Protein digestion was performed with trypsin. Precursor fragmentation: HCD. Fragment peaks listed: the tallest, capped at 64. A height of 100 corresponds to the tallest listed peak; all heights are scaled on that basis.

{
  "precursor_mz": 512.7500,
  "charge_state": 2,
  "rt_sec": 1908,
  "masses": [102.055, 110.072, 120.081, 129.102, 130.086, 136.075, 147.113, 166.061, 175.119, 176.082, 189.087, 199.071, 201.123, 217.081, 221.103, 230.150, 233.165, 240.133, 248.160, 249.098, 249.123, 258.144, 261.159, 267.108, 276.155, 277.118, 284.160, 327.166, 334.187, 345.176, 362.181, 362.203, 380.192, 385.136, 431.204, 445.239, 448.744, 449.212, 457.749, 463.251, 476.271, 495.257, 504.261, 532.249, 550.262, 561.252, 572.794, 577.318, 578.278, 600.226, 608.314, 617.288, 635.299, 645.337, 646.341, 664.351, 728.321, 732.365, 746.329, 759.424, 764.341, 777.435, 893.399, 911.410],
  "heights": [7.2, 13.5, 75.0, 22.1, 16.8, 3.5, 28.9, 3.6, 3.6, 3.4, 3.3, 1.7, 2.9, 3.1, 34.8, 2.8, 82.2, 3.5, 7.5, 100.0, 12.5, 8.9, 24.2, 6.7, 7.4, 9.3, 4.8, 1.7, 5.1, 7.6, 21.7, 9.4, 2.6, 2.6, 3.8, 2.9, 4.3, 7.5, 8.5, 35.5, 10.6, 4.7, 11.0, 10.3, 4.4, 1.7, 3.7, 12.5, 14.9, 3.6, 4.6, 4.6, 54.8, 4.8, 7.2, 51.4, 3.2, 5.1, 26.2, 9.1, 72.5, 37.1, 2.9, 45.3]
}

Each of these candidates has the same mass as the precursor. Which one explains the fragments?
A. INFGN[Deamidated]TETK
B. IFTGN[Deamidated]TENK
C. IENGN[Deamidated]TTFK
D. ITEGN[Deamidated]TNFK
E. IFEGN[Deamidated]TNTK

It is E, IFEGN[Deamidated]TNTK. Matched fragment ions of the b and y series: 3 for A, 6 for B, 2 for C, 3 for D and 9 for E.

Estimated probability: 99%
Assigned peaks: y1 = 147.11; y2 = 248.16; y3 = 362.20; y4 = 463.25; y5 = 578.28; y6 = 635.30; y7 = 764.34; y8 = 911.41; b2 = 261.16; y1-H2O = 129.10; y1-NH3 = 130.09; y2-H2O = 230.15; y3-NH3 = 345.18; y4-H2O = 445.24; y5-NH3 = 561.25; y6-H2O = 617.29; y7-H2O = 746.33; y8-H2O = 893.40; a2 = 233.17; internal-N[Deamidated]T-CO = 189.09; internal-N[Deamidated]T-H2O = 199.07; internal-N[Deamidated]T = 217.08; internal-FE-CO = 249.12; internal-FE = 277.12; imm(E) = 102.06; imm(F) = 120.08